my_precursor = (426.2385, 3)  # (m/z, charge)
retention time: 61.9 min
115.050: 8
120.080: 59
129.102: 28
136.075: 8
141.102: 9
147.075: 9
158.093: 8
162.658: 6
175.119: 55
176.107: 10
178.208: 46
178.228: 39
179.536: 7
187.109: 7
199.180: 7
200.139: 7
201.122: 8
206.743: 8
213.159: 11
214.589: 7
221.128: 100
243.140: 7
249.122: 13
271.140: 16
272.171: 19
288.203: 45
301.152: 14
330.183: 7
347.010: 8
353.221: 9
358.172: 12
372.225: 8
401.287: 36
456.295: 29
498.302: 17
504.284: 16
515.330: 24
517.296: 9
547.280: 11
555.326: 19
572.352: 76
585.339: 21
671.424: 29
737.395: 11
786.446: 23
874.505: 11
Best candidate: TFK(gg)DVGNLLR
ID confidence: near certain, 99%
PTMs: a diglycine remnant of ubiquitin on K3; Theoretical neutral mass: 1275.6935 Da; Error: +0.1 ppm; Share of listed intensity explained: 57%; Backbone bonds with an ion: 8 of 9; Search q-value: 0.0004; Protein match: Structural maintenance of chromosomes protein 4 (SMC4, Q9NTJ3); Location: 205-214; Protein's organism: Homo sapiens; Observed mass: 1275.694 Da; Stretches of unproven order: T1-F2
Explained peaks: 175.119 is y1+, 288.203 is y2+, 401.287 is y3+, 515.330 is y4+, 572.352 is y5+, 671.424 is y6+, 786.446 is y7+, 249.122 is b2+, 158.093 is y1-NH3+, 498.302 is y4-NH3+, 555.326 is y5-NH3+, 221.128 is a2+, 271.140 is internal VGN, 358.172 is internal K(gg)D, 120.080 is immonium F

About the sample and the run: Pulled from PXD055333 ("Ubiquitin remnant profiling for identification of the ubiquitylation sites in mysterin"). The sample material stems from Homo sapiens. Recorded for this sample: strain: HEK293T; material: cells; genotype: mysterin RZ finger mutant (H4509A) overexpression; extract: K-ε-GG ubiquitin remnant peptide enrichment. Cleaved with trypsin. Spectra were acquired by HCD fragmentation; the instrument was Orbitrap Fusion Lumos.